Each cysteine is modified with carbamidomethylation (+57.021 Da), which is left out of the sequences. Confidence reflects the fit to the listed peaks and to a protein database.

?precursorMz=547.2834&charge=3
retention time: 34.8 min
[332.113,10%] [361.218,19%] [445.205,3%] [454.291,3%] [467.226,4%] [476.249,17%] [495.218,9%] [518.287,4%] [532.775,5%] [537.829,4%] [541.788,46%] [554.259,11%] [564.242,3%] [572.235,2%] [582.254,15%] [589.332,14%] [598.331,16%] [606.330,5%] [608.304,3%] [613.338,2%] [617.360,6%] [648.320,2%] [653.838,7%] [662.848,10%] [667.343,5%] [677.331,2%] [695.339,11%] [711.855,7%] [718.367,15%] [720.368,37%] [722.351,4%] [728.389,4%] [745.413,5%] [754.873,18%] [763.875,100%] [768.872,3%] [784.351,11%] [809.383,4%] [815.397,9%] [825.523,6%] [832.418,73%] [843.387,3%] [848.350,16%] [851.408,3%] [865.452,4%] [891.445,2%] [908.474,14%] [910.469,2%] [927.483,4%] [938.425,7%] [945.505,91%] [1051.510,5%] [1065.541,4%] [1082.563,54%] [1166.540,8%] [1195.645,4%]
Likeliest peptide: LSDELHLNEIDSVR - high
Modifications: none | Formula: C69H114N20O26 | Calculated monoisotopic mass: 1638.8213 Da | Mass error: +4.3 ppm | Bond coverage: 11 of 13 | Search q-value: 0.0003
Assigned peaks:
- int(SDE), 332.113
- y3, 361.218
- y4, 476.249
- int(DELH), 495.218
- y9-H2O++, 532.775
- y9++, 541.788
- y5, 589.332
- y10++, 598.331
- y11-H2O++, 653.838
- y11++, 662.848
- a6, 667.343
- b6-H2O, 677.331
- b6, 695.339
- y12-NH3++, 711.855
- y6, 718.367
- y12++, 720.368
- y13-H2O++, 754.873
- y13++, 763.875
- y7-NH3, 815.397
- y7, 832.418
- y8-H2O, 927.483
- y8, 945.505
- b9, 1051.510
- y9-NH3, 1065.541
- y9, 1082.563
- y10, 1195.645

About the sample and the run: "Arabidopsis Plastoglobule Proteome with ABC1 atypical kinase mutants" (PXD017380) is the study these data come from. organism=Arabidopsis thaliana. Sample conditions: strain: Col-0; time: 2.5 weeks growth; medium: soil, 16 hour photoperiod. Cleavage enzyme: trypsin. Instrument for these spectra: Q Exactive.